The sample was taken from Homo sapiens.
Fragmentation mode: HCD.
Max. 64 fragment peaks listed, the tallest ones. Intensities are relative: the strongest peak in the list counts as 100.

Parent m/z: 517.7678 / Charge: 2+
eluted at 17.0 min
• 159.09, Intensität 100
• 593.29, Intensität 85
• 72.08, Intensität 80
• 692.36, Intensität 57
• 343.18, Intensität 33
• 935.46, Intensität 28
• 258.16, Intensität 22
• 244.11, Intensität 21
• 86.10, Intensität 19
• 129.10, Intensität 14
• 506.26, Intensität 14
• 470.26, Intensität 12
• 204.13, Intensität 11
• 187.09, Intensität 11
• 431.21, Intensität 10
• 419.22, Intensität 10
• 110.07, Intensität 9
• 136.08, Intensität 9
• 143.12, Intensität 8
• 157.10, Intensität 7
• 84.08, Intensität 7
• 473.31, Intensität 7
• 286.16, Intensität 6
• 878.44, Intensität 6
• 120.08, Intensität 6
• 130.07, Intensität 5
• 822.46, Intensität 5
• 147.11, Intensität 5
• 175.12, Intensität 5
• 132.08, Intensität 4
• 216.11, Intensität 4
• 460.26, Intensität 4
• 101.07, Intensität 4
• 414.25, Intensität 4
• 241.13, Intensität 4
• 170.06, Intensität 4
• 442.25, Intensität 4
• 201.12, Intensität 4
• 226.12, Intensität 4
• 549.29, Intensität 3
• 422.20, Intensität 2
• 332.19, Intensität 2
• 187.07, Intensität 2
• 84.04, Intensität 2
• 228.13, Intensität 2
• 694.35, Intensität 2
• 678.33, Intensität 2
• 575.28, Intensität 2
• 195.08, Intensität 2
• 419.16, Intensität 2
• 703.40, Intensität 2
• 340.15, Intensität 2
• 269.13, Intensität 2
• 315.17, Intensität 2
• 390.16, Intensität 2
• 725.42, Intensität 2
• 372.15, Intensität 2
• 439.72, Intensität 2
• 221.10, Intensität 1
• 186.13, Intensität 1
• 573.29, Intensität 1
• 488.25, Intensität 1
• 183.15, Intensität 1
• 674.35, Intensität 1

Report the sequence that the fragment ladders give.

Charge 2+ and m/z 517.7678 put the neutral mass of the precursor at 1033.521 Da.

We read the y series from the C-terminus, starting from water plus a proton (19.018):
y1 147.11: +128.09 = K
y2 204.13: +57.02 = G
y3 332.19: +128.06 = Q
y4 419.22: +87.03 = S
y5 506.26: +87.04 = S
y6 593.29: +87.03 = S
y7 692.36: +99.07 = V
y8 878.44: +186.08 = W
y9 935.46: +57.02 = G
From: last y ion; to: whole peptide (MH+); difference: 99.07 = V

b ladder, read from the N-terminal end, beginning with a proton (1.007):
b? 157.10: +156.09 = a mass that would fit R, or G + V
b? 343.18: +186.08 = W
b? 442.25: +99.07 = V

The peptide VGWVSSSQGK is the match, with a theoretical mass of 1033.519 Da.

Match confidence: 99%
Identified fragments: [(72.08, "Imm-V"), (84.04, "Imm-Q-NH3"), (84.08, "Imm-K-NH3"), (101.07, "Imm-Q"), (129.10, "a2"), (147.11, "y1"), (157.10, "b2"), (159.09, "Imm-W"), (186.13, "y2-H2O"), (204.13, "y2"), (216.11, "internal GW-CO"), (244.11, "internal GW"), (258.16, "internal WV-CO"), (286.16, "internal WV"), (315.17, "y3-NH3"), (332.19, "y3"), (343.18, "b3"), (390.16, "internal SSSQ"), (414.25, "a4"), (419.22, "y4"), (431.21, "y8-NH3^2"), (442.25, "b4"), (506.26, "y5"), (575.28, "y6-H2O"), (593.29, "y6"), (674.35, "y7-H2O"), (692.36, "y7"), (878.44, "y8"), (935.46, "y9")]